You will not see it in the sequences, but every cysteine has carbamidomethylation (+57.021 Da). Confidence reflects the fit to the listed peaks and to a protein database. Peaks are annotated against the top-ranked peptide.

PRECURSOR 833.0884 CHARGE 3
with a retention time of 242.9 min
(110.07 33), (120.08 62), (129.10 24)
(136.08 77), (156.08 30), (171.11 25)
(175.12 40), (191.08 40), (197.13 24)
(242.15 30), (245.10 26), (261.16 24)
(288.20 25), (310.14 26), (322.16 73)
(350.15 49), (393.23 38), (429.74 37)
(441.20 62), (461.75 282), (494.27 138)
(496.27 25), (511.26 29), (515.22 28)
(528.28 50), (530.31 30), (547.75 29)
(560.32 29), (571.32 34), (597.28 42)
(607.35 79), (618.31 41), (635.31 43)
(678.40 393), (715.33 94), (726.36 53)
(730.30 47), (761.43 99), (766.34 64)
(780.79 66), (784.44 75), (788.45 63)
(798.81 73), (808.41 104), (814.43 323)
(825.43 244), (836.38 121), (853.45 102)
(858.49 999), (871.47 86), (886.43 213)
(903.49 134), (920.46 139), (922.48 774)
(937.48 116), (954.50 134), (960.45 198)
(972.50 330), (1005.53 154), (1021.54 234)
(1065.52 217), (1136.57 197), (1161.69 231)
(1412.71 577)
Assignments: 858.49 y8-CH4SO | 922.48 y8 | 1412.71 b13 | 678.40 y6 | 461.75 y8++ | 825.43 y7 | 1021.54 y9-CH4SO | 1136.57 y10-CH4SO | 494.27 y4 | 954.50 b9-H2O | 808.41 y7-NH3 | 853.45 b8-H2O | 761.43 y7-CH4SO | 871.47 b8 | 607.35 y5 | 136.08 immonium Y | 784.44 b7 | 120.08 immonium F | 175.12 y1 | 393.23 y3 | 429.74 y8-CH4SO++ | 110.07 immonium H | 245.10 int(PM[+15.9949]) | 197.13 int(PV)
Plausible peptides:
1. FSLSLVHSTPVEDYPM[+15.9949]ALTAFR [very strong]
Monoisotopic mass: 2496.2359 Da
Error: +3.0 ppm
Share of listed intensity explained: 59%
Protein match: Putative splicing factor 3b, subunit 3 (BN1205_024620, B9PGZ9)
Species: Toxoplasma gondii
Measured neutral mass: 2496.243 Da
Stretches of unproven order: F1-H7, T9-D13, A20-F21

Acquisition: The study's record names Homo sapiens and Toxoplasma gondii RH. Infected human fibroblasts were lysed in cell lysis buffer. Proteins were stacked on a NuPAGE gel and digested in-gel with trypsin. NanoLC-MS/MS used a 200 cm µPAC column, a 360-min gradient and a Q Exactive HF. Experimental condition: strain: RH AP2XII-1 mAID / AP2XI-2 mAID; material: infected human foreskin fibroblast cells; genotype: AP2XII-1 and AP2XI-2 conditional double knockdown (auxin-inducible degron); treatment: indole-3-acetic acid (AP2 depletion); time: 48 h; medium: DMEM with 10% fetal bovine serum. Digest: trypsin. The mass spectrometer was Q Exactive HF.